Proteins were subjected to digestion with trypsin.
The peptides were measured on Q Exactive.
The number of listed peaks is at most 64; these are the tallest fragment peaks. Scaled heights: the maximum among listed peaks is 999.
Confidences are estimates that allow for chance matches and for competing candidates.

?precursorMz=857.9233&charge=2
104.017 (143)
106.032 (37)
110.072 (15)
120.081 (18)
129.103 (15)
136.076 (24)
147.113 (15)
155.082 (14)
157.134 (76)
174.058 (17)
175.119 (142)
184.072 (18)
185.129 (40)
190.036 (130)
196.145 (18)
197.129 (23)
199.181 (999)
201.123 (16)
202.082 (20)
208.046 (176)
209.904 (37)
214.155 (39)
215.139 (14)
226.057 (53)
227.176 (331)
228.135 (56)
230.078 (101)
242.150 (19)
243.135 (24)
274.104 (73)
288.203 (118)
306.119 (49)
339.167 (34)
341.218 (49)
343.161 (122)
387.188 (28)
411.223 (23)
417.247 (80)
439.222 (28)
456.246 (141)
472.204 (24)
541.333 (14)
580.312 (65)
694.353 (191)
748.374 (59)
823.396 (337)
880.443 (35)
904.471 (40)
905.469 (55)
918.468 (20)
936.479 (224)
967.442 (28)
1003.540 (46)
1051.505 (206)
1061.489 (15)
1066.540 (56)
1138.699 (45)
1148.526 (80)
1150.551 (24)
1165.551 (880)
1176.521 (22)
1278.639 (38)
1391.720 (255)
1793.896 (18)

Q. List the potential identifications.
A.
1. DNIIHTDIEFNDIR, 0.99

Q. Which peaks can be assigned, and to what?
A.
| m/z | ion |
|---|---|
| 110.072 | H immonium |
| 120.081 | F immonium |
| 175.119 | y1 |
| 202.082 | a2 |
| 230.078 | b2 |
| 288.203 | y2 |
| 343.161 | b3 |
| 439.222 | b4-NH3 |
| 456.246 | b4 |
| 694.353 | b6 |
| 1051.505 | b9 |